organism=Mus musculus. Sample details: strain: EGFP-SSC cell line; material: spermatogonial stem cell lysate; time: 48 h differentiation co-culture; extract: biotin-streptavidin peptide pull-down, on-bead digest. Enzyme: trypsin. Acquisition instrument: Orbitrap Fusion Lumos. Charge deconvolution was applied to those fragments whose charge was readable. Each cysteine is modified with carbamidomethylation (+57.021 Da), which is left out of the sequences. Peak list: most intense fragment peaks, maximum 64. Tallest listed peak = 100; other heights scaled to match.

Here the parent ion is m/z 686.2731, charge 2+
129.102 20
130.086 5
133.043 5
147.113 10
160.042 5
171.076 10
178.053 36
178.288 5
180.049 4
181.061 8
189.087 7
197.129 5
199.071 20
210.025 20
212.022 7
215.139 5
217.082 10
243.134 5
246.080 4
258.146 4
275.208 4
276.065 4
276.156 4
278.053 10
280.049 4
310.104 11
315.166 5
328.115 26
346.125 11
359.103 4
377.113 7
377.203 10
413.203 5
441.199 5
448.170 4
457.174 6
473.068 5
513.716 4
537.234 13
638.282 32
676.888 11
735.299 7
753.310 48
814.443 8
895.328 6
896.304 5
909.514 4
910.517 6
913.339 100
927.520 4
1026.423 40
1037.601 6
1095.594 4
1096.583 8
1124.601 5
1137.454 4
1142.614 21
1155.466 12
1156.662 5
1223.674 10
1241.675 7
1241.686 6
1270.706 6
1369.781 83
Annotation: 147.11 y1 +K, 276.16 y2 +E, 377.20 y3 +T, 537.23 y4 +C, 638.28 y5 +T, 753.31 y6 +D, 913.34 y7 +C, 457.17 y7++, 1026.42 y8 +L, 513.72 y8++, 1155.47 y9 +E, 217.08 b2 +ES, 346.13 b3 +E, 129.10 y1-H2O, 130.09 y1-NH3, 258.15 y2-H2O, 735.30 y6-H2O, 895.33 y7-H2O, 448.17 y7-H2O++, 1137.45 y9-H2O, 199.07 b2-H2O, 328.12 b3-H2O, 441.20 b4-H2O, 189.09 a2, 215.14 internal EL-CO, 243.13 internal EL, 276.07 internal CD, 359.10 internal CDT-H2O, 377.11 internal CDT, 133.04 imm. C(cam)
Interpretation: ESELCDTCTEK - 0.99
Mods: only the fixed ones | Formula: C52H86N14O25S2 | Precursor mass error: -1.0 ppm | Share of listed intensity explained: 56% | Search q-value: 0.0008 | Species: Mus musculus | Measured neutral mass: 1370.532 Da | Residues the ladder does not order: E1-S2